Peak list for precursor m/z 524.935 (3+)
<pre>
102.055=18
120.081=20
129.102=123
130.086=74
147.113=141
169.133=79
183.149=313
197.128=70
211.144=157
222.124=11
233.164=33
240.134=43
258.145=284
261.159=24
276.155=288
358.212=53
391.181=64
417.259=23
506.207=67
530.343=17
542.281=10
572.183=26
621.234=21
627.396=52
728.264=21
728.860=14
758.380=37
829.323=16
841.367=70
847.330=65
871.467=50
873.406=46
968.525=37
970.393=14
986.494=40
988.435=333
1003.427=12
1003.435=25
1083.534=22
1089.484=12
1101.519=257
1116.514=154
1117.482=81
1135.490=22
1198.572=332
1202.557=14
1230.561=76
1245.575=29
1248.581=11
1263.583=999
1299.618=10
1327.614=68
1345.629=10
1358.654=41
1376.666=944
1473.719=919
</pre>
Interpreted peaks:
* 147.11 = y1
* 276.16 = y2
* 391.18 = y3
* 506.21 = y4
* 621.23 = y5
* 847.33 = y7
* 1003.44 = y8
* 1116.51 = y9
* 1263.58 = y10
* 1376.67 = y11
* 1473.72 = y12
* 197.13 = b2
* 129.10 = y1-18
* 130.09 = y1-17
* 258.15 = y2-18
* 829.32 = y7-18
* 1245.58 = y10-18
* 1358.65 = y11-18
* 169.13 = a2
* 183.15 = internal PL-28
* 211.14 = internal PL
* 233.16 = internal LF-28
* 261.16 = internal LF
* 358.21 = internal PLF
* 417.26 = internal FIR
* 530.34 = internal LFIR
* 572.18 = internal PEDDD
* 627.40 = internal PLFIR
* 102.06 = Imm-E
* 120.08 = Imm-F
Peptide candidates:
1) VPLFIRPEDDDEK, 99%
Modified residues: none | Share of listed intensity explained: 76% | Bond coverage: 11 of 12 | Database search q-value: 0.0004 | Neutral mass: 1571.783 Da | Stretches of unproven order: P7-E8

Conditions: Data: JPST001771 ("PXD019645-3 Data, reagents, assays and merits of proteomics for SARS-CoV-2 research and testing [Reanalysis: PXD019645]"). Experimental condition: material: cells. Proteins were subjected to digestion with trypsin. The measurements were made on Orbitrap Fusion Lumos.